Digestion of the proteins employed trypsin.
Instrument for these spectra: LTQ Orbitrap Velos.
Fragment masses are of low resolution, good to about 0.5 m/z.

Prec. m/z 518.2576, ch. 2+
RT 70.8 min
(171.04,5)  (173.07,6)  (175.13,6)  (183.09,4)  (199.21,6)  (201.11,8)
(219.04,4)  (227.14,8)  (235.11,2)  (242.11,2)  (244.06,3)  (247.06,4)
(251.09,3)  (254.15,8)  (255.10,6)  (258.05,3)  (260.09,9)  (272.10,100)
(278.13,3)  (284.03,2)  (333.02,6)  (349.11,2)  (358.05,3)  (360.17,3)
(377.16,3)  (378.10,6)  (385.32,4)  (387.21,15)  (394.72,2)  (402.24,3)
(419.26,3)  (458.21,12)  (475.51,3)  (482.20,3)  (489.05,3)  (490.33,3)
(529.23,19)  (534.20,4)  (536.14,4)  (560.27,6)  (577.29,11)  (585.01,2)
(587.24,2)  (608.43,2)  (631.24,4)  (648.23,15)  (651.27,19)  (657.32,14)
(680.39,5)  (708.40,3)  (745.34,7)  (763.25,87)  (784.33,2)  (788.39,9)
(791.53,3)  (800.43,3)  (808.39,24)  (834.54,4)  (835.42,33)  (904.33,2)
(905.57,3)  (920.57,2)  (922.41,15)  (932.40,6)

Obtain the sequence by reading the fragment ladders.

For precursor m/z 518.2576 and charge 2+: neutral mass 1034.501 Da.

Series: y; read from: C-terminus; start: water plus a proton (19.018):
y2 278.13: +259.11 = possibly C(+57.02) + V, or K/Q + M (order not shown)
y4 536.14: +258.01 = maybe E + E
y5 651.27: +115.13 = D
y7 835.42: +184.15 = possibly A + L/I, or P + S (order not shown)
y8 922.41: +86.99 = S
Between the last y ion and the whole peptide (MH+): 113.10 = L/I

b series, N-terminal end first, starting from the mass of a proton (1.007):
b2 201.11: +200.10 = possibly A + E, or L/I + S, or T + V (order not shown)
b3 272.10: +70.99 = A
b4 385.32: +113.22 = L/I

Sequence with mass gaps: LSALD[258.01 Da][259.11 Da]. L = Leu or Ile.

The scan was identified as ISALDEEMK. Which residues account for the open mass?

EE weighs 258.085, for the gap of 258.01.
MK weighs 259.135, for the gap of 259.11.
Peptide mass: 1034.495 Da (calculated).

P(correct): 99%
Annotation: 272.10 is b(3), 835.42 is y(7), 651.27 is y(5), 922.41 is y(8), 260.09 is y(2)-H2O, 201.11 is b(2), 254.15 is b(3)-H2O, 173.07 is a(2), 536.14 is y(4), 183.09 is b(2)-H2O, 385.32 is b(4), 482.20 is b(5)-H2O, 244.06 is a(3), 278.13 is y(2), 904.33 is y(8)-H2O